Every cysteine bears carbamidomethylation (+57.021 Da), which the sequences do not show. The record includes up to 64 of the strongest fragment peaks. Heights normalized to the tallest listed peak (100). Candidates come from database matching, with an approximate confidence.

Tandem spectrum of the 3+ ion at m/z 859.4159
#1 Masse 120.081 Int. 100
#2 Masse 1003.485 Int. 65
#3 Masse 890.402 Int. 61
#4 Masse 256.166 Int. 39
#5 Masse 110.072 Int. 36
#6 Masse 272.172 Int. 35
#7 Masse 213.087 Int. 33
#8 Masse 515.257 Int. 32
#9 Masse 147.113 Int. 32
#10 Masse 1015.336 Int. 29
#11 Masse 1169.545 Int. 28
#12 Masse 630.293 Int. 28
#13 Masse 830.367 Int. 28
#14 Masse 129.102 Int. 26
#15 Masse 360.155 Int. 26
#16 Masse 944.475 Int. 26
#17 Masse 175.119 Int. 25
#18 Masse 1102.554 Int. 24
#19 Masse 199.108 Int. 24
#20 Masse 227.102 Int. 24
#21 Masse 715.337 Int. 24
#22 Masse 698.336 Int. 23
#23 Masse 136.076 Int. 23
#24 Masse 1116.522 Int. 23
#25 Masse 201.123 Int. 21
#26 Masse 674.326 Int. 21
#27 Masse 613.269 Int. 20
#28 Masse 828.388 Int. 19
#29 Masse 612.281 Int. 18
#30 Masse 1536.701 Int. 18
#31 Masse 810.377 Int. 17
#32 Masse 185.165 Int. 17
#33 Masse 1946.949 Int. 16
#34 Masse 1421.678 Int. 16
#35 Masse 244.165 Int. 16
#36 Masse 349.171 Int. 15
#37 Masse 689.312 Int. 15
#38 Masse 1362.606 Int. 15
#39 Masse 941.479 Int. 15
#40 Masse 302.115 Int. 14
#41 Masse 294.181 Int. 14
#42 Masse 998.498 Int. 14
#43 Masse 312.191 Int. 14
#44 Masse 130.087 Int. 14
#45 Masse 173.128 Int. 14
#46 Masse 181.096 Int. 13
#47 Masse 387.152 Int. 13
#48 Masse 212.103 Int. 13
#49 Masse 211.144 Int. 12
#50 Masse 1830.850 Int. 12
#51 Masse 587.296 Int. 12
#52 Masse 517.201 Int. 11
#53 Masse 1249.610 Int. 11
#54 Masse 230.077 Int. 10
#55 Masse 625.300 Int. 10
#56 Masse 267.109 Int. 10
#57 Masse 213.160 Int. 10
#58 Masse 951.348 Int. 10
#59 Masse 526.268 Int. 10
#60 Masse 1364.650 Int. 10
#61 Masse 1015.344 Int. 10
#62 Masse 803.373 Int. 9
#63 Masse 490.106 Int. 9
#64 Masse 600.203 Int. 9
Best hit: NPM[+15.9949]GTIPTLVDGDFVISESHATMK (confidence 98%)
Molecular formula: C111H178N28O38S2
Bond coverage: 16 of 23
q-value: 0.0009
Order taken from the database: N1-P2, M3-T5, P7-T8, H20-M23
Peak assignments:
  120.081 imm(F)
  1003.485 y(9)
  890.402 y(8)
  110.072 imm(H)
  147.113 y(1)
  630.293 b(6)
  129.102 y(1)-H2O
  1102.554 y(10)
  199.108 internal PT
  201.123 internal IS
  674.326 y(6)
  613.269 b(6)-NH3
  828.388 b(8)
  612.281 b(6)-H2O
  1536.701 y(14)
  810.377 b(8)-H2O
  185.165 internal LV-CO
  1946.949 y(18)
  1421.678 y(13)
  941.479 b(9)
  302.115 internal PM[+15.9949]G
  294.181 internal TIP-H2O
  312.191 internal TIP
  130.087 y(1)-NH3
  173.128 internal IS-CO
  181.096 y(3)-H2O²⁺
  387.152 internal VDGD
  212.103 b(2)
  211.144 internal IP
  587.296 y(5)
  517.201 b(5)
  1249.610 y(11)
  213.160 internal LV
  1364.650 y(12)
  803.373 y(7)

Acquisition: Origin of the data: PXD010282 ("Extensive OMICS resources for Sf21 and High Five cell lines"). The study covers Spodoptera frugiperda and Trichoplusia ni. Experimental condition: strain: Sf21; material: cells; extract: tryptic peptides, high pH reversed-phase prefractionated; method: MaxQuant Andromeda peak list, HCD FTMS. Digestion was done with trypsin. Charge deconvolution was applied to those fragments whose charge was readable.